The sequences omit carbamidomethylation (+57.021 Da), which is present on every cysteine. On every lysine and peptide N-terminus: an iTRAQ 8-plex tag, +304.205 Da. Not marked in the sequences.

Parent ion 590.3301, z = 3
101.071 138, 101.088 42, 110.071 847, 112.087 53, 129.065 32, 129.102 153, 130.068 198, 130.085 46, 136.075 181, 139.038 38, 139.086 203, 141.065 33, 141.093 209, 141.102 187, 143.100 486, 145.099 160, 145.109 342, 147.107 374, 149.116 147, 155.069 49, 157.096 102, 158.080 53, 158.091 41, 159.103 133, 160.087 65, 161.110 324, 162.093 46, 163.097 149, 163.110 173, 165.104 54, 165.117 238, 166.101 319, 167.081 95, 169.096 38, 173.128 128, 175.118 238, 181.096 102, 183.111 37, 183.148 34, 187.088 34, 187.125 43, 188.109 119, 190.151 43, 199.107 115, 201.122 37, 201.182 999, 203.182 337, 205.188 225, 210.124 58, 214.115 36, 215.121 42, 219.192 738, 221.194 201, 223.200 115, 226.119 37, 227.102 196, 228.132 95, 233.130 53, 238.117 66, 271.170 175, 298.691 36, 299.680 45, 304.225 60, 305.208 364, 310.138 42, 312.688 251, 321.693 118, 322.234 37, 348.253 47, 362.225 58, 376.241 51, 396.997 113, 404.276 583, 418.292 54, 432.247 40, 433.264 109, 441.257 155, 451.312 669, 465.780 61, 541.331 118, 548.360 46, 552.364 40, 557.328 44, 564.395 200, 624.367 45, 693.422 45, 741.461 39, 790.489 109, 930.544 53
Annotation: {"110.071": "immonium H", "451.312": "y1", "404.276": "b1", "305.208": "tag ion", "312.688": "b3-H3PO4^2", "564.395": "y2", "271.170": "b2^2", "441.257": "b6-H3PO4^2", "541.331": "b2", "790.489": "y4", "465.780": "y6-H2O^2", "362.225": "b4-H3PO4^2", "930.544": "y6-H2O", "624.367": "b3-H3PO4"}
Top hit: VHT[Phospho]VGTPEIK
Reliability: 0.60
Other candidates: VHTVGT[Phospho]PEIK, probability 0.40
The site of the modification is ambiguous.
Neutral mass: 1767.968 Da

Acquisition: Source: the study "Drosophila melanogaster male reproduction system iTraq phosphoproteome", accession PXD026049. The sample material stems from Drosophila melanogaster. Proteolysis was carried out with trypsin. Instrument: Q Exactive HF; fragmentation: HCD.